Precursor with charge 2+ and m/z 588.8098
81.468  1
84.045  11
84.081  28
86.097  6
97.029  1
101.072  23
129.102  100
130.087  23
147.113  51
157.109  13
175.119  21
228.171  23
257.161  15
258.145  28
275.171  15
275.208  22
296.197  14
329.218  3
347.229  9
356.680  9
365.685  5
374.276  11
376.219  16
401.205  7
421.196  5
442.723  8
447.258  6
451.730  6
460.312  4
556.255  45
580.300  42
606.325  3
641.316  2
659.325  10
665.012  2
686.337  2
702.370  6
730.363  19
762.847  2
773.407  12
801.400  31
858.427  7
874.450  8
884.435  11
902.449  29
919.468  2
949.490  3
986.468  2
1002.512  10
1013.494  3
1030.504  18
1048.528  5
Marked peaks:
| m/z | ion |
|---|---|
| 84.045 | immonium Q-NH3 |
| 84.081 | immonium K-NH3 |
| 101.072 | immonium Q |
| 129.102 | y1-H2O |
| 130.087 | y1-NH3 |
| 147.113 | y1 |
| 257.161 | y2-H2O |
| 258.145 | y2-NH3 |
| 275.171 | y2 |
| 356.680 | b7-H2O++ |
| 365.685 | b7++ |
| 376.219 | y3 |
| 401.205 | b8++ |
| 442.723 | b9-H2O++ |
| 447.258 | y4 |
| 451.730 | b9++ |
| 580.300 | precursor-NH3++ |
| 641.316 | b6-H2O |
| 659.325 | b6 |
| 702.370 | a7 |
| 730.363 | b7 |
| 773.407 | a8 |
| 801.400 | b8 |
| 874.450 | a9 |
| 884.435 | b9-H2O |
| 902.449 | b9 |
| 1002.512 | a10 |
| 1030.504 | b10 |
Peptide: RWGASTAATQK, high, 99%
Modifications: none
Precursor mass error: +0.3 ppm
Explained intensity: 73%
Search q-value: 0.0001
Source protein: Apoptotic chromatin condensation inducer in the nucleus (Acin1, Q9JIX8)
Position in protein: 850-860
Taxon: Mus musculus
Precursor neutral mass: 1175.605 Da
Residues the ladder does not order: R1-T6

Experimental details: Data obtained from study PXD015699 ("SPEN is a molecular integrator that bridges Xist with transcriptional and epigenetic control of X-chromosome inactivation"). Sample: Mus musculus. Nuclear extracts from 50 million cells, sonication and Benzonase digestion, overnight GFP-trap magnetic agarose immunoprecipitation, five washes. Conditions of this sample: material: nuclear extract; extract: GFP-trap immunoprecipitate. Protease for the digest: trypsin. Peptides were fragmented with HCD and the spectra were recorded on Q Exactive HF-X.